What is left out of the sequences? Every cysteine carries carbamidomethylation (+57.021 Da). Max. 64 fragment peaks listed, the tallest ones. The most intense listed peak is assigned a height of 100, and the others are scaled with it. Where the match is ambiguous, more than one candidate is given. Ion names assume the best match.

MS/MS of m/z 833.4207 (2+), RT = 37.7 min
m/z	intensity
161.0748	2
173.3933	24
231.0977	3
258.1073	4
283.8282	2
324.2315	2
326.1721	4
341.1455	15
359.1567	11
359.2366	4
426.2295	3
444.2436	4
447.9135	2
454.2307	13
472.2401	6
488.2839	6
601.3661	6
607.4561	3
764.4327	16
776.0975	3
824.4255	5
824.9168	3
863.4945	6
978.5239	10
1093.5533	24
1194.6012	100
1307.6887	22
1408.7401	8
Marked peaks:
- 1194.6012: y10
- 1093.5533: y9
- 1307.6887: y11
- 764.4327: y6
- 341.1455: b4-H2O
- 454.2307: b5-H2O
- 359.1567: b4
- 978.5239: y8
- 1408.7401: y12
- 472.2401: b5
- 601.3661: y5
- 488.2839: y4
- 863.4945: y7
- 824.4255: parent-H2O²⁺
- 359.2366: y3
- 258.1073: b3
- 444.2436: a5
- 824.9168: parent-NH3²⁺
- 231.0977: int. ET
ID: GAETITDDVYLEALR (confident)
Chemical formula: C72H116N18O27
Error: +0.7 ppm
Matched intensity: 86%
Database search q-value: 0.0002
Source protein: Glutamyl-tRNA(Gln) amidotransferase subunit A (gatA2, A0A0D8FT49)
Species: Ferrimicrobium acidiphilum
Measured neutral mass: 1664.827 Da

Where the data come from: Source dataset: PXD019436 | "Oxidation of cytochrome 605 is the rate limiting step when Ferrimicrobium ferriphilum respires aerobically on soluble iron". Material from Ferrimicrobium acidiphilum DSM 19497 was analysed. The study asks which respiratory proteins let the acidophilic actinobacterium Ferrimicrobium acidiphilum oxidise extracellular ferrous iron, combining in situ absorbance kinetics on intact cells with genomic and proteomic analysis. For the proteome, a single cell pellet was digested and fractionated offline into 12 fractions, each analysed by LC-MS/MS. Recorded for this sample: run type: fraction series; strain: DSM 19497; material: cells; fraction: basic reverse phase fraction 07. Proteins were digested with trypsin. The instrument in this experiment was Orbitrap Fusion; ions were fragmented by HCD.